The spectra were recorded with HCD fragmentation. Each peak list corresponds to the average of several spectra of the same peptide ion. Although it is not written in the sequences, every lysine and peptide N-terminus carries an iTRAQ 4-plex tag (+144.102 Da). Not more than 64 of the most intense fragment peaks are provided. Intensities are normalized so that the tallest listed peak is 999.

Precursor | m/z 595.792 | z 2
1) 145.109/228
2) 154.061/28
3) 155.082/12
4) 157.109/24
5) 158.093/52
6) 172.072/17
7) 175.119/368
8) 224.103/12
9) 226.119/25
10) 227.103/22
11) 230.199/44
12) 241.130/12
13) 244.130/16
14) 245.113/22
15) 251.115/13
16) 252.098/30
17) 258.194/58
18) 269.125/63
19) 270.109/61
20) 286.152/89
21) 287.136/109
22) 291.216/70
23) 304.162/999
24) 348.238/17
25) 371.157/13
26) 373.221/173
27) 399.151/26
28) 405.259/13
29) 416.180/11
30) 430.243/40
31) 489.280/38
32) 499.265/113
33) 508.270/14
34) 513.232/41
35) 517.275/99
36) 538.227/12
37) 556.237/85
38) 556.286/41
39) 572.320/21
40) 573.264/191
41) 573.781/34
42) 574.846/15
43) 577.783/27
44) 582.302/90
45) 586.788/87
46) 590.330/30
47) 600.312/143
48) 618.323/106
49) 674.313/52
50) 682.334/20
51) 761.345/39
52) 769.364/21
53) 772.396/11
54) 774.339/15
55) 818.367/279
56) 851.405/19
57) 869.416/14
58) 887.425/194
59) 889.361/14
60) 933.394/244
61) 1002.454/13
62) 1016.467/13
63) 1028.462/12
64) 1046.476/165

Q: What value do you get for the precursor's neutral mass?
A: 1189.569 Da, from (m/z − 1.00728) × 2.

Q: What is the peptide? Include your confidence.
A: IDGSTPGDER - almost certain, 99%

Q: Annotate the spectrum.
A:
304.162 → y2
175.119 → y1
818.367 → y8
933.394 → y9
145.109 → cleaved tag
887.425 → b8
573.264 → y5
373.221 → b2
600.312 → b5-H2O
499.265 → b4-H2O
287.136 → y5 2+
618.323 → b5
517.275 → b4
286.152 → y2-H2O
586.788 → prec-H2O 2+
556.237 → y5-NH3
270.109 → internal PGD
258.194 → b1
158.093 → y1-NH3
674.313 → y6
230.199 → a1
430.243 → b3
761.345 → y7
489.280 → a4
590.330 → a5
399.151 → internal PGDE
157.109 → y1-H2O
869.416 → b8-H2O
371.157 → internal TPGD
1016.467 → b9
155.082 → internal PG
772.396 → b7

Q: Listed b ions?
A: b1, b2, b3, b4, b5, b7, b8 and b9.